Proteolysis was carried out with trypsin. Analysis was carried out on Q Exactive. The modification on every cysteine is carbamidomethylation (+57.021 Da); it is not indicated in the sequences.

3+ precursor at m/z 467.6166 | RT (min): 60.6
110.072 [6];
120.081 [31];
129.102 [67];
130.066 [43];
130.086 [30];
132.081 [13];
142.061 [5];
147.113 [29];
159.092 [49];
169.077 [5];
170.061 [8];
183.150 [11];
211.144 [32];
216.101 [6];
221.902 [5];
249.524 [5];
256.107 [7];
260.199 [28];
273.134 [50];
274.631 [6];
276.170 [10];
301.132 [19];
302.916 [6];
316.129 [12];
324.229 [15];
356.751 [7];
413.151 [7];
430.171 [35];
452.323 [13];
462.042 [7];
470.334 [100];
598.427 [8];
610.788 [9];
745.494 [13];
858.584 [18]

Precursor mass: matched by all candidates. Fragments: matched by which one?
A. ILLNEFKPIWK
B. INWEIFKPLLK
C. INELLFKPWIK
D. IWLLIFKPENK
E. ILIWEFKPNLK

INWEIFKPLLK, labeled B. A count of matched b and y ions gives 1 for A, 6 for B, 2 for C, 1 for D and 2 for E.

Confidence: almost certain
Ion assignments: immonium F (120.081) | y1-H2O+ (129.102) | y1-NH3+ (130.086) | y1+ (147.113) | immonium W (159.092) | int(PL-CO) (183.150) | int(PL) (211.144) | y2+ (260.199) | int(NW-CO) (273.134) | int(FK) (276.170) | int(NW) (301.132) | int(WE) (316.129) | int(PLL) (324.229) | int(NWE) (430.171) | y4-H2O+ (452.323) | y4+ (470.334) | y5+ (598.427) | y6+ (745.494) | y7+ (858.584)